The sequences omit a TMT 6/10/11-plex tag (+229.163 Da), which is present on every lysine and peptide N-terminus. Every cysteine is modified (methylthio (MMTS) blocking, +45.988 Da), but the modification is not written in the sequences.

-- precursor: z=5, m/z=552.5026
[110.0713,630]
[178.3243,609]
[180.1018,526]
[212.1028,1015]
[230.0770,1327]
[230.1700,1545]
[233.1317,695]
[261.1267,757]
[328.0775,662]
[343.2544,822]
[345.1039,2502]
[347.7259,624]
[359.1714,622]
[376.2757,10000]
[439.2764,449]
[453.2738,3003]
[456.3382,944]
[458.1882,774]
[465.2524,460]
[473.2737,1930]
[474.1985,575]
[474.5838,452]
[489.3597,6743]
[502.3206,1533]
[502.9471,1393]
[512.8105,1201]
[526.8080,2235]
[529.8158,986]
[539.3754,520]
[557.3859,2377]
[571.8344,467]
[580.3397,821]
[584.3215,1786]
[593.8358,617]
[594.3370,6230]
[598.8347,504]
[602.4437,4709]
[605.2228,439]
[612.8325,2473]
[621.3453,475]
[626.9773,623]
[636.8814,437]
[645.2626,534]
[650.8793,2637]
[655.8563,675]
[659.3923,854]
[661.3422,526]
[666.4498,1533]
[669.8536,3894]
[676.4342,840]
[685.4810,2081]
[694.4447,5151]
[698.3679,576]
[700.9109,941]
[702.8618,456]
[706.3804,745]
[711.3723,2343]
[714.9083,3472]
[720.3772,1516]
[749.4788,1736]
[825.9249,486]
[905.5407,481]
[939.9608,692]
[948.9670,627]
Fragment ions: 376.2757 y1 +K; 489.3597 y2 +I; 602.4437 y3 +L; 749.4788 y4 +M[+15.9949]; 343.2544 b1 +I; 456.3382 b2 +I; 557.3859 b3 +T; 694.4447 b4 +H; 347.7259 b4++; 905.5407 b6 +PN; 453.2738 b6++; 526.8080 b7++ +F; 584.3215 b8++ +N[+0.9840]; 612.8325 b9++ +G; 669.8536 b10++ +N; 720.3772 b11++ +T; 948.9670 b15++; 685.4810 y4-CH4SO; 539.3754 b3-H2O; 676.4342 b4-H2O; 661.3422 b10-NH3++; 711.3723 b11-H2O++; 825.9249 b13-NH3++; 939.9608 b15-H2O++; 666.4498 a4; 212.1028 internal PN; 230.0770 internal DN; 233.1317 internal IM[+15.9949]-CO; 261.1267 internal IM[+15.9949]; 345.1039 internal DND; 359.1714 internal PNF; 458.1882 internal LDND; 474.1985 internal PNFN[+0.9840]; 645.2626 internal PNFN[+0.9840]GN; 110.0713 immonium H; 230.1700 whole tag
Best match: IITHPNFN[+0.9840]GNTLDNDIM[+15.9949]LIK
How sure: secure
Intensity explained: 69%
Bond coverage: 15 of 19
From protein: Trypsin (P00761)
Residues: 78-97
Measured neutral mass: 2757.477 Da
Order not fixed by the main ion series: P5-N6, L12-D15

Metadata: Source organism: Mus musculus. The study asks how the natural compound Corylin delays aging in mice, using proteome, phosphoproteome and lysine acetylome profiling of quadriceps, kidney and liver from male and female mice. Young, aged, and aged Corylin-treated mice are compared, with samples multiplexed by TMT 10-plex labeling alongside a pooled reference channel. These runs are the phosphoproteome part. Sample details: strain: C57BL/6J; material: quadriceps muscle; extract: TiO2 phosphopeptide enrichment (acetyl-lysine flow-through); sex: male; mixed groups: young, aged, aged + Corylin, pooled reference. The protein sample was treated with trypsin for digestion. Acquisition was done on Orbitrap Fusion Lumos.